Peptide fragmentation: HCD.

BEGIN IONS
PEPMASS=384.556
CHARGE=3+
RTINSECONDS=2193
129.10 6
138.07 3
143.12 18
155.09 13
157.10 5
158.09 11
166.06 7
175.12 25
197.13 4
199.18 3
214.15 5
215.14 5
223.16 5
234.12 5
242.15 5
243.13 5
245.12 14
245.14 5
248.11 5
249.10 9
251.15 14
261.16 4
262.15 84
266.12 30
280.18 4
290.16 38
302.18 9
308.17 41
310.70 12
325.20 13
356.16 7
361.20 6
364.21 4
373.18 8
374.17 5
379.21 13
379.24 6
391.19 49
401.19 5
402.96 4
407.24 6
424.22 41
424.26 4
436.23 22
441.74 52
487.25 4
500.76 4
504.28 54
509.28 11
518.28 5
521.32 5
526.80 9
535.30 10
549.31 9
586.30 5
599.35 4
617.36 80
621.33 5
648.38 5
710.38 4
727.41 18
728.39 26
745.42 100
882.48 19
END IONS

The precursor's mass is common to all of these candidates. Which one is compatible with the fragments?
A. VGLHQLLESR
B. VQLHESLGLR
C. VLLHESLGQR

Choose A, VGLHQLLESR.

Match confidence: 99%
Fragment assignments: y6+ = 745.42; y2+ = 262.15; y5+ = 617.36; y4+ = 504.28; y7++ = 441.74; y3+ = 391.19; int GLH = 308.17; int HQ = 266.12; y6-NH3+ = 728.39; y1+ = 175.12; int GLHQ = 436.23; y7+ = 882.48; y6-H2O+ = 727.41; y2-NH3+ = 245.12; int LH = 251.15; int LHQ = 379.21; y1-NH3+ = 158.09; b5+ = 535.30; y9++ = 526.80; y3-H2O+ = 373.18; a2+ = 129.10; a4+ = 379.24; b4+ = 407.24; int QL = 242.15; b6+ = 648.38; int LE-CO = 215.14; int QL-CO = 214.15; b2+ = 157.10; int LE = 243.13; int LH-CO = 223.16; y3-NH3+ = 374.17; y6-H2O++ = 364.21; y4-NH3+ = 487.25; y5-H2O+ = 599.35